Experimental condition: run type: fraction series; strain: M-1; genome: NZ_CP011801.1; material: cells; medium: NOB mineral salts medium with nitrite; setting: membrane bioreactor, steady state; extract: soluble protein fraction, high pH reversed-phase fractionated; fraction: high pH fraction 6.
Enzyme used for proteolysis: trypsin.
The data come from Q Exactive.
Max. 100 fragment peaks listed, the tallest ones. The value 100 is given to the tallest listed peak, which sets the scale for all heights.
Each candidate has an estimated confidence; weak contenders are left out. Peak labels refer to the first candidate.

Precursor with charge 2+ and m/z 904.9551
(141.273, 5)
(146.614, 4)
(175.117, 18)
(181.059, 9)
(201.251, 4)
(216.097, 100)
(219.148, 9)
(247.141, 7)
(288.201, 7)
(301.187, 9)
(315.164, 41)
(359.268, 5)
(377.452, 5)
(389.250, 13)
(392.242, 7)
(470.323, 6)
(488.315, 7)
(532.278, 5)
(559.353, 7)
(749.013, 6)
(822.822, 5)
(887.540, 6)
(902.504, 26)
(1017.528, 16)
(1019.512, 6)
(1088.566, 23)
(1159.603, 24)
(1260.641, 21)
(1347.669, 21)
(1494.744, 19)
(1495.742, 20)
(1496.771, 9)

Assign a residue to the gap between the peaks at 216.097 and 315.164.
The distance between the peaks is 99.067, which fits the residue mass of valine (V), 99.068.

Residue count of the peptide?
Number of residues: 17.

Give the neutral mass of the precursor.
The value is 1807.896 Da, the product of (m/z − 1.00728) and 2.

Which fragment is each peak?
175.117 [y_1], 288.201 [y_2], 389.250 [y_3], 488.315 [y_4], 559.353 [y_5], 902.504 [y_8], 1017.528 [y_9], 1088.566 [y_10], 1159.603 [y_11], 1260.641 [y_12], 1347.669 [y_13], 1494.744 [y_14], 216.097 [b_2], 315.164 [b_3], 219.148 [internal-VF-CO], 247.141 [internal-VF], 1495.742 [y_14 isotope]

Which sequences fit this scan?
{"SQVFSTAADNQTAVTIR": "99%"}

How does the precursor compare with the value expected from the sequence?
That is an error of -6.0 ppm, since the calculated m/z is 904.9605.

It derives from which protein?
Chaperone protein DnaK (dnaK, A0A0K2GDF1), residues 418 to 434.

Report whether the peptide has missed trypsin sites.
None present.

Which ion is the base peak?
That's b_2 at m/z 216.097, in other words the first 2 residues (SQ), charge 1+.